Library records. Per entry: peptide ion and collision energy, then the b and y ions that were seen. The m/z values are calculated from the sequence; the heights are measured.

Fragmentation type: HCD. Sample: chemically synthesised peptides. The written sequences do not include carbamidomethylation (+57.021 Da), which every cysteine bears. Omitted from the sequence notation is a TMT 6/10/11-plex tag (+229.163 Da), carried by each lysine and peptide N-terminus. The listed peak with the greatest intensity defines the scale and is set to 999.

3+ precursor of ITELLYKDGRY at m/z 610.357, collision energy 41
182.08 60 y1
338.18 20 y2
343.25 280 b1
395.20 999 y3
434.25 40 y5^2
444.30 170 b2
510.23 50 y4
515.78 40 y6^2
573.34 889 b3
628.86 80 y8^2
660.42 130 b7^2
686.43 619 b4
693.38 50 y9^2
717.93 519 b8^2
743.91 150 y10^2
746.44 130 b9^2
799.51 370 b5
867.49 100 y5
962.58 120 b6
1030.55 140 y6
1143.64 90 y7
1256.72 50 y8
1385.76 40 y9
1486.81 40 y10

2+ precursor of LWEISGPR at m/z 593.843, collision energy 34
175.12 300 y1
272.17 130 y2
329.19 170 y3
343.25 999 b1
416.23 170 y4
529.31 729 y5
658.38 829 b3
771.46 270 b4
844.43 450 y7
858.49 210 b5
915.51 190 b6

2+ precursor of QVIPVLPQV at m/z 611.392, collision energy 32
246.14 100 y2
343.20 999 y3
358.23 70 b1
456.28 60 y4
457.30 210 b2
570.38 759 b3
667.43 30 b4
766.50 529 b5
879.59 709 b6

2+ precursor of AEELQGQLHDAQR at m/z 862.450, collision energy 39
175.12 689 y1
301.21 400 b1
303.18 60 y2
374.21 999 y3
430.25 440 b2
489.24 140 y4
559.29 779 b3
626.30 80 y5
672.38 340 b4
675.85 80 b10^2
711.36 30 b11^2
739.38 70 y6
800.44 240 b5
857.46 250 b6
867.44 30 y7
924.46 130 y8
985.52 340 b7
1052.52 70 y9
1098.60 90 b8
1165.61 130 y10
1294.65 70 y11
1350.69 30 b10
1423.69 30 y12

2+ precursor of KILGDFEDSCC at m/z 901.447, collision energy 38
179.05 490 y1
339.08 430 y2
426.11 40 y3
493.33 999 b5^2
566.86 100 b6^2
587.43 250 b1
631.38 150 b7^2
688.89 460 b8^2
700.51 100 b2
732.41 70 b9^2
812.43 10 b10^2
813.60 60 b3
870.62 20 b4
985.64 180 b5
1132.71 20 b6
1261.76 20 b7
1376.78 10 b8